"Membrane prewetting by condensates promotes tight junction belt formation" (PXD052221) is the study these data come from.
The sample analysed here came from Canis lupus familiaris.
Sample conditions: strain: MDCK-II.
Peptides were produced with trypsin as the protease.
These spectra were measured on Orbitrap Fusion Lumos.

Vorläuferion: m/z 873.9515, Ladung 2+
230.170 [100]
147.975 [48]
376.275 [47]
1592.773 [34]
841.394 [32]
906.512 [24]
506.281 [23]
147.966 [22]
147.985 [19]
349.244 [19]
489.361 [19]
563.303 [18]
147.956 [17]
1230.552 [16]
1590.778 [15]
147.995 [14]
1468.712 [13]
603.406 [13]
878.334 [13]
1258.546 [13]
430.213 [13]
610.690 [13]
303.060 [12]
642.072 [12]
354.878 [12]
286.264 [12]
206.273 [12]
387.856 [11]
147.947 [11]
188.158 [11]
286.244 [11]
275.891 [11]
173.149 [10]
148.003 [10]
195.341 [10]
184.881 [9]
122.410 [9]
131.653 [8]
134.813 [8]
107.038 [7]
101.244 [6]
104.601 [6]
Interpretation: [TMT6plex]-FEGYDSSENLK[TMT6plex], secure
Modified residues: a TMT 6/10/11-plex tag on the N-terminus and a TMT 6/10/11-plex tag on K11; Elemental formula: C72[13C]8H121N15[15N]2O26; Calculated monoisotopic mass: 1745.8878 Da; Matched intensity: 44%; Backbone bonds with an ion: 6 of 10; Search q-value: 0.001; Source protein: Family with sequence similarity 83 member B (FAM83B, A0A8C0NCG0); Residues: 524-534; Neutral mass: 1745.888 Da; Stretches of unproven order: F1-E2, Y4-D5, S6-E8
Fragment ions: 376.275 [y1] | 489.361 [y2] | 603.406 [y3] | 906.512 [y6] | 506.281 [b2] | 563.303 [b3] | 841.394 [b5] | 1258.546 [b9] | 349.244 [a1] | 1230.552 [a9] | 230.170 [whole tag]